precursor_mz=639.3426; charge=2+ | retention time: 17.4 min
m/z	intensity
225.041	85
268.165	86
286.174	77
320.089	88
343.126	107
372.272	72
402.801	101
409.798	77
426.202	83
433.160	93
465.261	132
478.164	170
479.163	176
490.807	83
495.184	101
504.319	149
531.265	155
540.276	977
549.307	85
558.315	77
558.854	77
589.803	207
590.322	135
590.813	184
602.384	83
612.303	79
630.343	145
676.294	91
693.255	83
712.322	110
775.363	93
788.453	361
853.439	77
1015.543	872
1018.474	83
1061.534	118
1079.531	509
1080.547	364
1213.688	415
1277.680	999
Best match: VVSGM(+15.99)DAVDKIK
ID confidence: 99%
Alternatives: -
Modifications: oxidation on M5; Formula: C54H96N14O19S; Matched intensity: 49%; Bond coverage: 7 of 11; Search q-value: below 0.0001; Taxon: Brucella abortus; Order not fixed by the main ion series: G4-M5, D6-A7, D9-K10, I11-K12
Peak labels: y10++ at 540.276 | y10-CH4SO at 1015.543 | y10 at 1079.531 | y7 at 788.453 | y11++ at 589.803 | y10-H2O++ at 531.265 | precursor-H2O++ at 630.343 | y10-H2O at 1061.534 | b8 at 775.363 | b7 at 676.294 | int(GM(+15.99)D) at 320.089 | b3-H2O at 268.165 | y5 at 602.384 | b10 at 1018.474 | b3 at 286.174

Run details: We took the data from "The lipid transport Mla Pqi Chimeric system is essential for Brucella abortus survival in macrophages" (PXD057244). Sample organism: Brucella abortus. Cells lysed with DDM buffer and sonicated; avidin blocking; MpcA-StrepTag affinity purification on MagStrep XT beads; FASP tryptic digestion; LC-MS/MS on a timsTOF Pro. The sample: material: cell lysate; extract: Strep-tag affinity pull-down of MpcA (MagStrep XT beads). Proteins were subjected to digestion with trypsin. Tandem mass spectra were obtained on timsTOF Pro.